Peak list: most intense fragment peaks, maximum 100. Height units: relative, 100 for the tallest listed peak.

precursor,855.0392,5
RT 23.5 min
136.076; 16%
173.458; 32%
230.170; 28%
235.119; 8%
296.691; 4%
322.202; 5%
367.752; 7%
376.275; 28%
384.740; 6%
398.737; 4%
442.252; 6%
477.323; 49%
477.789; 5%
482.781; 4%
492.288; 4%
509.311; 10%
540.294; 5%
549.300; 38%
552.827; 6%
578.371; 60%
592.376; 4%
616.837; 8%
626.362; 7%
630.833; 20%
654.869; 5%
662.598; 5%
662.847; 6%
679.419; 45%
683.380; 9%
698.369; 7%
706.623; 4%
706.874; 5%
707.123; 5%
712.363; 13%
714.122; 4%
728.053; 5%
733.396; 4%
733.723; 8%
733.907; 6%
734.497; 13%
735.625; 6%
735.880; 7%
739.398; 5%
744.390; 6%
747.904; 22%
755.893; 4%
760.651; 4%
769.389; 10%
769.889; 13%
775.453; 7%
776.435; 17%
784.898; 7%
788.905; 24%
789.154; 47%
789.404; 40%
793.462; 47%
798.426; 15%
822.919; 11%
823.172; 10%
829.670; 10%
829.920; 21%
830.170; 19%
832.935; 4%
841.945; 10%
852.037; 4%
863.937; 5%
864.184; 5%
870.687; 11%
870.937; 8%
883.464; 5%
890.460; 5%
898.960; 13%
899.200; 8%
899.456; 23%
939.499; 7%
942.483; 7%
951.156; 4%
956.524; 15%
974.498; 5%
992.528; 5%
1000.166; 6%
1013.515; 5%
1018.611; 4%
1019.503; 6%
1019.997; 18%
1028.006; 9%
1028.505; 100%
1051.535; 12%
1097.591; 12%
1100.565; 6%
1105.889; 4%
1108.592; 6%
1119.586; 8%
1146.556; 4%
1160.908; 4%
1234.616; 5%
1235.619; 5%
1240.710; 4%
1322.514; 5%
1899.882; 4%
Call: [TMT6plex]-FK[TMT6plex]PGESFGGETSNSGDPHK[TMT6plex]GFSVDYYNTTTK[TMT6plex]
How sure: very high, 99%
Next best: none
Molecular formula: C180[13C]16H292N42[15N]4O60
Calculated monoisotopic mass: 4270.1630 Da
Error: -0.8 ppm
Bond coverage: 21 of 30
From protein: A-kinase anchor protein 3 (AKAP3, O75969)
Assignments:
  136.076 Imm-Y
  230.170 intact tag
  235.119 internal-PH
  367.752 b_2(2+)
  376.275 y_1
  477.323 y_2
  509.311 b_5(2+)
  552.827 b_6(2+)
  578.371 y_3
  592.376 internal-PHK[TMT6plex]
  626.362 b_7(2+)
  654.869 b_8(2+)
  679.419 y_4
  683.380 b_9(2+)
  734.497 b_2
  739.398 y_15(3+)
  747.904 b_10(2+)
  775.453 y_5-H2O
  776.435 y_5-NH3
  793.462 y_5
  798.426 b_11(2+)
  832.935 b_12-H2O(2+)
  841.945 b_12(2+)
  890.460 b_13-NH3(2+)
  898.960 b_13(2+)
  899.456 b_13(2+) iso1
  939.499 y_6-NH3
  942.483 b_14(2+)
  951.156 b_21(3+)
  956.524 y_6
  1019.503 b_16-H2O(2+)
  1019.997 b_16-NH3(2+)
  1028.505 b_16(2+)
  1051.535 b_24(3+)
  1105.889 b_25(3+)
  1108.592 y_15(2+)
  1119.586 y_7
  1234.616 y_8
  1235.619 y_8 iso1

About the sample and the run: Organism of origin: Homo sapiens. Conditions of this sample: material: sperm from semen; clinical group: normal. Proteolysis: trypsin. Data were collected with HCD fragmentation on Orbitrap Fusion.